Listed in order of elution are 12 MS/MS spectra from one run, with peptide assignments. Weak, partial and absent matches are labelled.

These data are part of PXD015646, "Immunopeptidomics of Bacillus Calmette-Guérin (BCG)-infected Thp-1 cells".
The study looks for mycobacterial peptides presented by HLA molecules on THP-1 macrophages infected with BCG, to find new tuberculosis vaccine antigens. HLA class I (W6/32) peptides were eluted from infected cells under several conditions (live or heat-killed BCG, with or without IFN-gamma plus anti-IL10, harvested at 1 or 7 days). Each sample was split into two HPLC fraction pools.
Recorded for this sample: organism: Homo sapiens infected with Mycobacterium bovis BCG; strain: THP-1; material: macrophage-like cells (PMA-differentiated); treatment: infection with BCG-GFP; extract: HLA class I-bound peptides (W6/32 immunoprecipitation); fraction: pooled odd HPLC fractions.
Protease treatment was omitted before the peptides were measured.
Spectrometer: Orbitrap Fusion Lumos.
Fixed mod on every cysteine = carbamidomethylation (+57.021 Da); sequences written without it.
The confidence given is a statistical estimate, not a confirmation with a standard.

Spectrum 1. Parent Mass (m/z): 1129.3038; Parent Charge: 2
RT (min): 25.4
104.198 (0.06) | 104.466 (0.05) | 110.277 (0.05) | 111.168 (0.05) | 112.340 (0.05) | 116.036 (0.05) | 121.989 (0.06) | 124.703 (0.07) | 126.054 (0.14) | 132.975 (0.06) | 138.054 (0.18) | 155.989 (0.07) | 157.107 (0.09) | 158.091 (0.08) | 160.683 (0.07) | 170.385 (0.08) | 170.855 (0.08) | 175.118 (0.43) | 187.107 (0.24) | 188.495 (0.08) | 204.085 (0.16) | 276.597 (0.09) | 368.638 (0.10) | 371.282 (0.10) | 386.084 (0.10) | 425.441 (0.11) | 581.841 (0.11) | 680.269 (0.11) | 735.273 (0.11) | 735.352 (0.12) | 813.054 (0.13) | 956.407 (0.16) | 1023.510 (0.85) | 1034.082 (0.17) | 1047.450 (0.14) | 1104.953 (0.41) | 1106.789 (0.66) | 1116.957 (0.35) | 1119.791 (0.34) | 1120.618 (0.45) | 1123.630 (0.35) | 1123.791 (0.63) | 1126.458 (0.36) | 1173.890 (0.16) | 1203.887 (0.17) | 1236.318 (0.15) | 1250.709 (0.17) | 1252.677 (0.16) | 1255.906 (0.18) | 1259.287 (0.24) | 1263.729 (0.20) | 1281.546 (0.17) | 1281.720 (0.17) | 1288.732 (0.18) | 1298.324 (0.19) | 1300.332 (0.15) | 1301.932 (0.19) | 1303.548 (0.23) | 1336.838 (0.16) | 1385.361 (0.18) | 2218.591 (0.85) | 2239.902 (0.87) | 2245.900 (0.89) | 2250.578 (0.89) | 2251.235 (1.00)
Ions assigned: no ion series assigned
Leading candidate: no peptide assigned

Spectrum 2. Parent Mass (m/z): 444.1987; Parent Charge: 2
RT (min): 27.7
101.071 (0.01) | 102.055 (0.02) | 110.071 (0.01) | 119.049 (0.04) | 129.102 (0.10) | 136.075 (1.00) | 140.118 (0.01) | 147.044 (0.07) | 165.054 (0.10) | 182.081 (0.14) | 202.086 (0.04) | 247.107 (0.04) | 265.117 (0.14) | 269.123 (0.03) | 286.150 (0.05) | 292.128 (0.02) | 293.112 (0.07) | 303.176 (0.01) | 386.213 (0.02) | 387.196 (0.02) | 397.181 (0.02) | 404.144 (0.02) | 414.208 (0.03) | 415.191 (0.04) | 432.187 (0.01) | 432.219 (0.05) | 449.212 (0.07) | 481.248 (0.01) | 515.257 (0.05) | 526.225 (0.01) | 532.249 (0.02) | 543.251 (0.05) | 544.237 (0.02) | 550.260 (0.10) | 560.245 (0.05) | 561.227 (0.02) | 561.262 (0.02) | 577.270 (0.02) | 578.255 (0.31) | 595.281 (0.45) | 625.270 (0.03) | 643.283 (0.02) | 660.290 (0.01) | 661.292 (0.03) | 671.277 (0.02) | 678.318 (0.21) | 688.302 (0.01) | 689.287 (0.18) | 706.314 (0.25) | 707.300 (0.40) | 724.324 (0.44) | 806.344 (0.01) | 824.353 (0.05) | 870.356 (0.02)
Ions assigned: no ion series assigned
Leading candidate: unassigned

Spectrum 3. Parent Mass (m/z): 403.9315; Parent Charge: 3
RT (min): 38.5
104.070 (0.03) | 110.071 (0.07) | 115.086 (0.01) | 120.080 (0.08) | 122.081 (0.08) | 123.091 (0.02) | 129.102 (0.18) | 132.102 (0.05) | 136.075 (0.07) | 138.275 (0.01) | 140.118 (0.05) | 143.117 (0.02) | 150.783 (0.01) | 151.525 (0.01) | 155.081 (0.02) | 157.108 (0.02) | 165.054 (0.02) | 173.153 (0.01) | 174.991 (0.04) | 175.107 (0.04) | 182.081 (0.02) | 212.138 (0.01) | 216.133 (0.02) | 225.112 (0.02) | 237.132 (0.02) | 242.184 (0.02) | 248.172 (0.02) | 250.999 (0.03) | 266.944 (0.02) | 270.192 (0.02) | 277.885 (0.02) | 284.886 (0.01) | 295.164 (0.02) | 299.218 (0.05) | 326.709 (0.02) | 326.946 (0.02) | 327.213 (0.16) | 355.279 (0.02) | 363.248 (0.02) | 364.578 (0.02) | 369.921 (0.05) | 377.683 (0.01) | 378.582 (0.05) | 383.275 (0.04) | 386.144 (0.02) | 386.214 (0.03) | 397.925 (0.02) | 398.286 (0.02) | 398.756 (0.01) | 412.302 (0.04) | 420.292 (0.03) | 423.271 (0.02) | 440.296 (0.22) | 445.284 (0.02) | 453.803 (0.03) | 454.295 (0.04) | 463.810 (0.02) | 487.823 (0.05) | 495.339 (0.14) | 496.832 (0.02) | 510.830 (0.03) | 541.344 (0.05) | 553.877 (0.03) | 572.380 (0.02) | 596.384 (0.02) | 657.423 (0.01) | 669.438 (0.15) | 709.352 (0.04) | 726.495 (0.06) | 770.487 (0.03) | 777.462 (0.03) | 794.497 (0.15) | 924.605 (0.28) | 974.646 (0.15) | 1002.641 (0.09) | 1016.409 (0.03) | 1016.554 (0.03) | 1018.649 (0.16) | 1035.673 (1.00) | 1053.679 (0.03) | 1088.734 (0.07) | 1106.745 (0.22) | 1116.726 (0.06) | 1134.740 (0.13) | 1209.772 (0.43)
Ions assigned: 175.107 is y2, 669.438 is y6, 770.487 is y7, 1053.679 is y10, 327.213 is b3, 440.296 is b4, 541.344 is b5, 794.497 is b7, 454.295 is b8(2+), 1035.673 is b9, 1134.740 is b10, 326.709 is y6-NH3(2+), 423.271 is b4-NH3, 212.138 is b4-NH3(2+), 445.284 is b8-H2O(2+), 1018.649 is b9-NH3, 1116.726 is b10-H2O, 299.218 is a3, 412.302 is a4, 1106.745 is a10, 397.925 is p-H2O(3+), 1209.772 is p, 242.184 is internal IK, 270.192 is internal RI, 398.286 is internal RIK, 495.339 is internal PRIK
Leading candidate: RGILTPRIKVG - 98%
Precursor error: +0.8 ppm
Explained intensity: 59%
Source protein: Myosin-9 (MYH9, P35579)
Residues: 387-397

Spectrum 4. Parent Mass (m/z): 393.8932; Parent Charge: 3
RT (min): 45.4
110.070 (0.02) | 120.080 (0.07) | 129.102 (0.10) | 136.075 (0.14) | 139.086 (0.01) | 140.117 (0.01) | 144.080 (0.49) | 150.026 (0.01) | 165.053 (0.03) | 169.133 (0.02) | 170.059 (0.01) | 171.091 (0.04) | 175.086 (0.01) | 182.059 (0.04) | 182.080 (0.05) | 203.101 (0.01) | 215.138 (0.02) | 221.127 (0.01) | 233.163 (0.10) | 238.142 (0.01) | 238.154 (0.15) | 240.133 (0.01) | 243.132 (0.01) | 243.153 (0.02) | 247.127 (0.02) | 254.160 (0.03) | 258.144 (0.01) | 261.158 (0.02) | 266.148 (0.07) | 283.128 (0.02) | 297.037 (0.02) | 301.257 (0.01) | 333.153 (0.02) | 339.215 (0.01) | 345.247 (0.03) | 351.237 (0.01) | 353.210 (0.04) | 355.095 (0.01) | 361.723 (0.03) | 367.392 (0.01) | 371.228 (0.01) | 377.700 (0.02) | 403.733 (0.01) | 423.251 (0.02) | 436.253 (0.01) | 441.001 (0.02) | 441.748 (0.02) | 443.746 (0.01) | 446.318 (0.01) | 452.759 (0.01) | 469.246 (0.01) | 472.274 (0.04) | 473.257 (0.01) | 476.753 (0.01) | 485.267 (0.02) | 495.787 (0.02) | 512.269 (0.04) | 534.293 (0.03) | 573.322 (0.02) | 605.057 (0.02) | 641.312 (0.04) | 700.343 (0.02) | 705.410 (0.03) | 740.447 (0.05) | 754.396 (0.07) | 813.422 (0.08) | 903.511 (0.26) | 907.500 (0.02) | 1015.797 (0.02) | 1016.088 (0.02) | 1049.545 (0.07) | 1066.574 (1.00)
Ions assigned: no ion series assigned
Leading candidate: no peptide assigned

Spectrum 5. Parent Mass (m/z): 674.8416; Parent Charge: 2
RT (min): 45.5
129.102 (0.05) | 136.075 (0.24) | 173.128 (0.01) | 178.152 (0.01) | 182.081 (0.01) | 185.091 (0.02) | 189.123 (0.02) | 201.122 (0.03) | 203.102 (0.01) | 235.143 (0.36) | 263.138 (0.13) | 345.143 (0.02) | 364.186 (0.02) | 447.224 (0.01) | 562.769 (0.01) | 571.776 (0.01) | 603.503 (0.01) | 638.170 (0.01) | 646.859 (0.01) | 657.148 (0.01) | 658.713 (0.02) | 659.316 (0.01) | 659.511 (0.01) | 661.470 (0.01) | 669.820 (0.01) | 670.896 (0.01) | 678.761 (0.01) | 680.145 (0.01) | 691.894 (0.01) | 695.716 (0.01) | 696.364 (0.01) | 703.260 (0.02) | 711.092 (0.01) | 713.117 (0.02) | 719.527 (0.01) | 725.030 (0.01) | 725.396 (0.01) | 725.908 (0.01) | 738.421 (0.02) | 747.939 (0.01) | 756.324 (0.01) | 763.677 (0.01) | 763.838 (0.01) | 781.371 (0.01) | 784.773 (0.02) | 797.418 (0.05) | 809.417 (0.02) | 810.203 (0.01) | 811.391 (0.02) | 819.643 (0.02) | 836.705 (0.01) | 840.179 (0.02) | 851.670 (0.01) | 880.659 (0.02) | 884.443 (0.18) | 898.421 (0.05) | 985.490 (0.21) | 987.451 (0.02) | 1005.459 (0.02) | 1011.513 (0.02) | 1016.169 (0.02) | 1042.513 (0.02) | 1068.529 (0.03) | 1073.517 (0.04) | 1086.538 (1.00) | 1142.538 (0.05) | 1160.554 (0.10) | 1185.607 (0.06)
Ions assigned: 189.123 is y2, 696.364 is y6, 797.418 is y7, 884.443 is y8, 985.490 is y9, 1086.538 is y10, 1185.607 is y11, 263.138 is b2, 364.186 is b3, 809.417 is b7, 1073.517 is b9, 1160.554 is b10, 1068.529 is y10-H2O, 447.224 is b4-H2O, 1142.538 is b10-H2O, 571.776 is b10-H2O(2+), 235.143 is a2, 173.128 is internal VT-CO, 185.091 is internal TT-H2O, 201.122 is internal VT, 203.102 is internal TT, 136.075 is Y immonium
Leading candidate: YVTTSTRTYSLG - 99%
Precursor error: +1.2 ppm
Explained intensity: 78%
Source protein: Vimentin (VIM, P08670)
Residues: 30-41

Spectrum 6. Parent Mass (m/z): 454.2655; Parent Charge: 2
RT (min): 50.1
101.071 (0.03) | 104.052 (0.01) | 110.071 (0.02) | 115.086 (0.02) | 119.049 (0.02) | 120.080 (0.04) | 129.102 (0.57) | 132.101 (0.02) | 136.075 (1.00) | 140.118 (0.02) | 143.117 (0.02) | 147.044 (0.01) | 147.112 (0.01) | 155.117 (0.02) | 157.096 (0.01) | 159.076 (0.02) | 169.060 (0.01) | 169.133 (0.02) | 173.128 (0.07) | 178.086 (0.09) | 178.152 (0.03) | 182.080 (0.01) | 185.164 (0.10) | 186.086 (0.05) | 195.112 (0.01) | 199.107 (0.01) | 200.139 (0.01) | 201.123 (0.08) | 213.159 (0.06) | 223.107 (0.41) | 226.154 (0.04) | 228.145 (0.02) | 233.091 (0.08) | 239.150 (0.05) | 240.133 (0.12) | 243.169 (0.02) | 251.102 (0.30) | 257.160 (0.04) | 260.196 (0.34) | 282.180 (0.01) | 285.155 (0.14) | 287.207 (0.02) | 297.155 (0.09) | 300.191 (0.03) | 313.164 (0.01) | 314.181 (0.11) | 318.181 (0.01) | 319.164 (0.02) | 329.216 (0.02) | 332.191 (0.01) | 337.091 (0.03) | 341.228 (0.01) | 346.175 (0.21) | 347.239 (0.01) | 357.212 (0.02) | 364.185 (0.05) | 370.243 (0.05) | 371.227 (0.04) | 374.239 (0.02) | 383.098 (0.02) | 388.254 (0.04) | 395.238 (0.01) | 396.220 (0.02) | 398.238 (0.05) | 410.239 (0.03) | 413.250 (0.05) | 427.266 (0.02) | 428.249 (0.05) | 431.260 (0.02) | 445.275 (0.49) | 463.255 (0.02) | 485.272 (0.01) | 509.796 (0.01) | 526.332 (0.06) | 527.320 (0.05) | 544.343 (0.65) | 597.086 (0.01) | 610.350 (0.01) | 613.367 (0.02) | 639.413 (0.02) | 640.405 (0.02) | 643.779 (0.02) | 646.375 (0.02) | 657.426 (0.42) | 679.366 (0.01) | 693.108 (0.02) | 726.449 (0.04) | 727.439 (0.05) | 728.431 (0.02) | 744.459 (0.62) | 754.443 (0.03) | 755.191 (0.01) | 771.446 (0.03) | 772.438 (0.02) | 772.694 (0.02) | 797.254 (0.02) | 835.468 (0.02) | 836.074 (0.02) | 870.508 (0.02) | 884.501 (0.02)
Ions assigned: 132.101 is y1, 260.196 is y2, 388.254 is y3, 445.275 is y4, 544.343 is y5, 657.426 is y6, 329.216 is y6(2+), 744.459 is y7, 251.102 is b2, 364.185 is b3, 463.255 is b4, 243.169 is y2-NH3, 370.243 is y3-H2O, 371.227 is y3-NH3, 427.266 is y4-H2O, 428.249 is y4-NH3, 527.320 is y5-NH3, 640.405 is y6-NH3, 726.449 is y7-H2O, 727.439 is y7-NH3, 233.091 is b2-H2O, 346.175 is b3-H2O, 223.107 is a2, 129.102 is internal VG-CO, 157.096 is internal VG, 173.128 is internal SI-CO, 185.164 is internal IV-CO, 186.086 is internal GQ, 201.123 is internal SI, 213.159 is internal IV, 257.160 is internal QK, 282.180 is internal SIV-H2O, 285.155 is internal VGQ, 300.191 is internal SIV, 314.181 is internal GQK, 357.212 is internal SIVG, 398.238 is internal IVGQ, 413.250 is internal VGQK, 101.071 is Q immonium, 136.075 is Y immonium
Leading candidate: YSIVGQKL - 98%
Precursor error: -1.1 ppm
Explained intensity: 82%
Source protein: Elongator complex protein 6 (ELP6, Q0PNE2)
Residues: 61-68

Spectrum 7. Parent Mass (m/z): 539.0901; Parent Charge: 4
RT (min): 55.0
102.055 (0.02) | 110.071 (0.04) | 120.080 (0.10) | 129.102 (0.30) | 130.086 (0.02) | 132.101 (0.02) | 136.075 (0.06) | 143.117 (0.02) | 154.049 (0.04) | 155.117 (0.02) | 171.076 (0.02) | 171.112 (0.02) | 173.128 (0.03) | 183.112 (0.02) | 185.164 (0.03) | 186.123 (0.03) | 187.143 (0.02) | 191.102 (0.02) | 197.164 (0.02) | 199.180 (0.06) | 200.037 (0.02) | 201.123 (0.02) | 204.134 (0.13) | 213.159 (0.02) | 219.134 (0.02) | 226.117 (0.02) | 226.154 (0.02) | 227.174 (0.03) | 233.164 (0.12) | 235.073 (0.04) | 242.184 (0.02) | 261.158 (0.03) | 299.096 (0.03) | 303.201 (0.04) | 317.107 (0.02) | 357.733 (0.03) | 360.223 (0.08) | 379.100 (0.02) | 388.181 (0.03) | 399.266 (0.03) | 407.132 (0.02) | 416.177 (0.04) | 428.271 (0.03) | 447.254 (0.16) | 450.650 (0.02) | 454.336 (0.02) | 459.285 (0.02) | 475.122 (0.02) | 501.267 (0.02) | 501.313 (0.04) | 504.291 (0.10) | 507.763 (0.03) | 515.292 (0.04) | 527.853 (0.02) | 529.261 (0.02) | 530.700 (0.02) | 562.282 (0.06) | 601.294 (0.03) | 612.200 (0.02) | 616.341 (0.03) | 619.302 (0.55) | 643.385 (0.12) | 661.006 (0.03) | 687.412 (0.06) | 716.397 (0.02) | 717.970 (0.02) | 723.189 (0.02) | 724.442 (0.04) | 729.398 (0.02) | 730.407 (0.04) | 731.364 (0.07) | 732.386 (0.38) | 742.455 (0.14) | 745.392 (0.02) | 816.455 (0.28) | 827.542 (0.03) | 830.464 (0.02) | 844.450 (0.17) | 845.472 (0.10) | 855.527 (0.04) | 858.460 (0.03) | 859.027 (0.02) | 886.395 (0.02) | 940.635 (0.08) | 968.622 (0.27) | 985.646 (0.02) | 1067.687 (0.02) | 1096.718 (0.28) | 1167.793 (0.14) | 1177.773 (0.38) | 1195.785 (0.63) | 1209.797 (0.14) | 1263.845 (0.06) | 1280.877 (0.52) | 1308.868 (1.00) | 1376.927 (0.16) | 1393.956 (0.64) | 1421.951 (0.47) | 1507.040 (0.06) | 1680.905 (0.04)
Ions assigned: no ion series assigned
Leading candidate: none found

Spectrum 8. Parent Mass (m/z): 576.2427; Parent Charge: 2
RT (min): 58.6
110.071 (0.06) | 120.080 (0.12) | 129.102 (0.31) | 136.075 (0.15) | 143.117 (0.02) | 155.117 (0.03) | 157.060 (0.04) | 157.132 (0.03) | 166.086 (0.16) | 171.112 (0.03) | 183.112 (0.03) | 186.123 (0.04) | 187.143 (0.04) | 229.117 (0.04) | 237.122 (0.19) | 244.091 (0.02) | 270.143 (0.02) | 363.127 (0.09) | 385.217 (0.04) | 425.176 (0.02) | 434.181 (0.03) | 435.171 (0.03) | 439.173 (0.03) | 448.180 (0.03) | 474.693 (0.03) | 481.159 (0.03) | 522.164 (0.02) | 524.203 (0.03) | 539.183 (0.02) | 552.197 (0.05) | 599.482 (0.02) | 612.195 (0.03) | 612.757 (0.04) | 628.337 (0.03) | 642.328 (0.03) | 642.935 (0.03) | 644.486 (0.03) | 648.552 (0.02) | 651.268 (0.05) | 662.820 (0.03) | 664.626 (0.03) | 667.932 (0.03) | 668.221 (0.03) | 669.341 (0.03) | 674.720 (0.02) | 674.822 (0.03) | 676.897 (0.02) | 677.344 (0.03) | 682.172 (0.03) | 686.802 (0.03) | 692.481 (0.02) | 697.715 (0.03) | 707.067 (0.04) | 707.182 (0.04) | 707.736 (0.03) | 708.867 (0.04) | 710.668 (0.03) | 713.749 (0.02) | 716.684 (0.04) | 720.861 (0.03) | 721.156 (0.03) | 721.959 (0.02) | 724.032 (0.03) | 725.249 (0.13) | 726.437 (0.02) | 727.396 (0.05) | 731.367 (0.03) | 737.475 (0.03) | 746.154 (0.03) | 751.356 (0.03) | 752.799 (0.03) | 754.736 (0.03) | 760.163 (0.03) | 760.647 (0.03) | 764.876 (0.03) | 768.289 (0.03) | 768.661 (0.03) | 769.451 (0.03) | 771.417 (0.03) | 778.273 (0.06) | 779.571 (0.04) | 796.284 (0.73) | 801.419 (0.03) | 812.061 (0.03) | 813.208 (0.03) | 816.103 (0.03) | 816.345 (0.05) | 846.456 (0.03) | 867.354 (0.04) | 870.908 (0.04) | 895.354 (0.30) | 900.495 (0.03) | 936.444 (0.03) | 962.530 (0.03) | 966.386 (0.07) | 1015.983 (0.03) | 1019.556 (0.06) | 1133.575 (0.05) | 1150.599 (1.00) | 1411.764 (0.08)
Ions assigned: no ion series assigned
Leading candidate: none found

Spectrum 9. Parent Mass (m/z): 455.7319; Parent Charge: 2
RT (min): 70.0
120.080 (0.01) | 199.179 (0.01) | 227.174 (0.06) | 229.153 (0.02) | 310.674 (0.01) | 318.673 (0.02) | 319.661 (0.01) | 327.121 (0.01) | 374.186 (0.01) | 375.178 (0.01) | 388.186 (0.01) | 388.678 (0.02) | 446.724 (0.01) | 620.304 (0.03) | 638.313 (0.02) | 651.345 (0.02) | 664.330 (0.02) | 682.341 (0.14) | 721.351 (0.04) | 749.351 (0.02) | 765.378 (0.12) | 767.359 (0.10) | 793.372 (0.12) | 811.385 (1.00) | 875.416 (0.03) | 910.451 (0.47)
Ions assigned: no ion series assigned
Leading candidate: not identified

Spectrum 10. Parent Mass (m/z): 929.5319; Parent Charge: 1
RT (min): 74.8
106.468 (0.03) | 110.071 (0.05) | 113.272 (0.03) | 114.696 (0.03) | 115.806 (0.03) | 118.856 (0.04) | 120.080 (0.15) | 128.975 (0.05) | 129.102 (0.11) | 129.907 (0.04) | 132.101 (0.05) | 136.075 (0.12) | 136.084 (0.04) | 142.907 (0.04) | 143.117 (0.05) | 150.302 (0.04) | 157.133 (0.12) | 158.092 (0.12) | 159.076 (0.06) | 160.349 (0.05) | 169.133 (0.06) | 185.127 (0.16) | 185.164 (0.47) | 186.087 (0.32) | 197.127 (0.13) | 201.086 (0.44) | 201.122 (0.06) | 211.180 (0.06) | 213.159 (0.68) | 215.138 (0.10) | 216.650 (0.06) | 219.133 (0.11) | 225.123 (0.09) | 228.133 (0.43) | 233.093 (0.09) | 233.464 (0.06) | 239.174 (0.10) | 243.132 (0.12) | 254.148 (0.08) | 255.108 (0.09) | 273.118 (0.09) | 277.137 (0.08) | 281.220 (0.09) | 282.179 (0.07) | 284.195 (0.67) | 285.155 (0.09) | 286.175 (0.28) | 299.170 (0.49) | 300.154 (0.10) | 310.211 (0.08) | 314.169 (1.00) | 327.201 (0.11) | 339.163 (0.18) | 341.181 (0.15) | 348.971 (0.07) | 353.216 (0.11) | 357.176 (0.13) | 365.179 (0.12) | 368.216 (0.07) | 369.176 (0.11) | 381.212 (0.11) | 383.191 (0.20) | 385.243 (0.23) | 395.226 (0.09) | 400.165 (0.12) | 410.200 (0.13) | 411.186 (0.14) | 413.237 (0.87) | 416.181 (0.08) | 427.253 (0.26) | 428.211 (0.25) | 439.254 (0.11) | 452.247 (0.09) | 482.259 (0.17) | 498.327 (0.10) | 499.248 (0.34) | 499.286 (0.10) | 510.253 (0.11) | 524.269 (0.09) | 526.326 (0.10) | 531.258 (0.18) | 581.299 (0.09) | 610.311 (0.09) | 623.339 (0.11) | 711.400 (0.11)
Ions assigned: 132.101 is y1, 219.133 is y2, 213.159 is b2, 284.195 is b3, 413.237 is b4, 526.326 is b5, 711.400 is b7, 201.122 is y2-H2O, 499.286 is y5-H2O, 395.226 is b4-H2O, 623.339 is b6-NH3, 185.164 is a2, 385.243 is a4, 498.327 is a5, 255.108 is internal NAS-H2O, 273.118 is internal NAS, 299.170 is internal LNA, 314.169 is internal LAE, 339.163 is internal ELN-H2O, 357.176 is internal ELN, 427.253 is internal LAEL, 428.211 is internal AELN
Leading candidate: VLAELNASL - 90%
Precursor error: +1.8 ppm
Explained intensity: 47%
Source protein: Ribosome quality control complex subunit NEMF (NEMF, O60524)
Residues: 13-21

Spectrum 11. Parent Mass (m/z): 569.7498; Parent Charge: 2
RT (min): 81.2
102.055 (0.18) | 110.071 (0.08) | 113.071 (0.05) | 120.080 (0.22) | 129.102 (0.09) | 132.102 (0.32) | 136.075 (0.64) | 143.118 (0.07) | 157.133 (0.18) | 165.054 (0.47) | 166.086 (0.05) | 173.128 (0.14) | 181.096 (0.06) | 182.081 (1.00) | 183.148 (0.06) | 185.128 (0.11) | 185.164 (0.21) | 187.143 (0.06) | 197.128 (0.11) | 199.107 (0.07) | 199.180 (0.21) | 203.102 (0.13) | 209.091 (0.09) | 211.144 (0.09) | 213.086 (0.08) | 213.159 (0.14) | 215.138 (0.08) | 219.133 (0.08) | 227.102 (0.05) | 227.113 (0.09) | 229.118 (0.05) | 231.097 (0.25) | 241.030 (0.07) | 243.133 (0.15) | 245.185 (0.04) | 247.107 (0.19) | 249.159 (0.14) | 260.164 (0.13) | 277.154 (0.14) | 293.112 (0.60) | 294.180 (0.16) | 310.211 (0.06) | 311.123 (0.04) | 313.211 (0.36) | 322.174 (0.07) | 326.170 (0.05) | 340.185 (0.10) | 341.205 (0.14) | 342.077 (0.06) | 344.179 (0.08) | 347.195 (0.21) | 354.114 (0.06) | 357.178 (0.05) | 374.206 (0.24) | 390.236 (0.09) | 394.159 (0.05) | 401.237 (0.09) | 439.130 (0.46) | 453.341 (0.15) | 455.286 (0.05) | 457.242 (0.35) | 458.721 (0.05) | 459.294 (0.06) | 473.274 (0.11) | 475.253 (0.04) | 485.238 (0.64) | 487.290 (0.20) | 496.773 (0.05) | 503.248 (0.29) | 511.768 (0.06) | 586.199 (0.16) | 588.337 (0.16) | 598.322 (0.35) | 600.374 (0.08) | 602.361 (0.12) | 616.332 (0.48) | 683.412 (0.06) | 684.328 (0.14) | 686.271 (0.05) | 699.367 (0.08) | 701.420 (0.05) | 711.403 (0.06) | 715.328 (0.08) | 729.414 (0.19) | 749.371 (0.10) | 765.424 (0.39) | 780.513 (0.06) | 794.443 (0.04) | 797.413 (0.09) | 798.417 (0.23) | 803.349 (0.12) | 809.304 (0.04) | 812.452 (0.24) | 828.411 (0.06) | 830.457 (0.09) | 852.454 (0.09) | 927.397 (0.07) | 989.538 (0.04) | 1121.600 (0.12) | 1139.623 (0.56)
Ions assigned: no ion series assigned
Leading candidate: no peptide assigned

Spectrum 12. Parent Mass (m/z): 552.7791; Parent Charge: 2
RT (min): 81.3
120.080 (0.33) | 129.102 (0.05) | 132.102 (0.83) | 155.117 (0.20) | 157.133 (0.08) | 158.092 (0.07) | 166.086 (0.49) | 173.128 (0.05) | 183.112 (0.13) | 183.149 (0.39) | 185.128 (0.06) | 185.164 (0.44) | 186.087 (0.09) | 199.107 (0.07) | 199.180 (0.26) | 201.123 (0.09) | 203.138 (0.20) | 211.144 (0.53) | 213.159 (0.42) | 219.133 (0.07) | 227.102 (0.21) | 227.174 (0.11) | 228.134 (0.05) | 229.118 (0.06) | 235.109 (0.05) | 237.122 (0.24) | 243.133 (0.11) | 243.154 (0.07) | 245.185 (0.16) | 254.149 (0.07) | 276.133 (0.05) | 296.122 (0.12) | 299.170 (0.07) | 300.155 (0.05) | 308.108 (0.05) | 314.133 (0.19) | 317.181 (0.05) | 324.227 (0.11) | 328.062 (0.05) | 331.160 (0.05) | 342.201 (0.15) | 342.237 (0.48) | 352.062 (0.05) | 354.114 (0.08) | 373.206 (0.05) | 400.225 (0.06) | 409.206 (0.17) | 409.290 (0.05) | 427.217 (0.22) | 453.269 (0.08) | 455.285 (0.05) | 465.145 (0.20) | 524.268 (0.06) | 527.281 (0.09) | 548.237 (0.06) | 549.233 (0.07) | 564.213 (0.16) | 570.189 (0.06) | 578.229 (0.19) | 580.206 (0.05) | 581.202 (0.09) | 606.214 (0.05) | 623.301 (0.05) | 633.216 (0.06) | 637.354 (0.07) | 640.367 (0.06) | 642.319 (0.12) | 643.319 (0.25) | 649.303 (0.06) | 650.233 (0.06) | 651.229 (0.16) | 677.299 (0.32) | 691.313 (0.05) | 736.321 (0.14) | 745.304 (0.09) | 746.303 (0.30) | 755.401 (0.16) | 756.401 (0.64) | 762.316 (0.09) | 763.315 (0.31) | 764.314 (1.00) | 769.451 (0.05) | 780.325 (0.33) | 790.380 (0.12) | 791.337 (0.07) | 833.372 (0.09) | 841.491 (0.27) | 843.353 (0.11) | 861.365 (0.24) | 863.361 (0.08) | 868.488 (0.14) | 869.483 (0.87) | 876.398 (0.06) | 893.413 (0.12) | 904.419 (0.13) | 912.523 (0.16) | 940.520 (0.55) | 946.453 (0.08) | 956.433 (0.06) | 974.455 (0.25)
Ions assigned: no ion series assigned
Leading candidate: no peptide assigned